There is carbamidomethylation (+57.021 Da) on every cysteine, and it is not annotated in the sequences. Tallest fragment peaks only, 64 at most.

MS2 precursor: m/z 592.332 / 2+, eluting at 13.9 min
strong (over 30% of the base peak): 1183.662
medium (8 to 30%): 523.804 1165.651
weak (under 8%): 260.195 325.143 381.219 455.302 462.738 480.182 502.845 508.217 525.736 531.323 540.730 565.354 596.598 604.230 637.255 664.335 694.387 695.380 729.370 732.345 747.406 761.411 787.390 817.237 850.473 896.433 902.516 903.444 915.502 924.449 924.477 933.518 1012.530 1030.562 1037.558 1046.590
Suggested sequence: HPVRPSSYLK [high, 99%]
Calculated mass: 1182.6509 Da | Backbone bonds with an ion: 6 of 9 | Source protein: Aminopeptidase N (pepN, P37893) | Taxon: Caulobacter vibrioides | Measured neutral mass: 1182.649 Da
Matched peaks:
m/z 1183.662: prec+
m/z 523.804: y9++
m/z 924.477: b8+
m/z 761.411: b7+
m/z 462.738: b8++
m/z 1037.558: b9+
m/z 1046.590: y9+
m/z 694.387: y6+
m/z 260.195: y2+
m/z 850.473: y7+

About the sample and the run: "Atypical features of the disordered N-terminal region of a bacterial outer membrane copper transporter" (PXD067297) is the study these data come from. Sampled organism(s): Caulobacter vibrioides NA1000. Conditions of this sample: strain: NA1000; medium: PYE. The protease here was trypsin. The instrument was timsTOF Pro.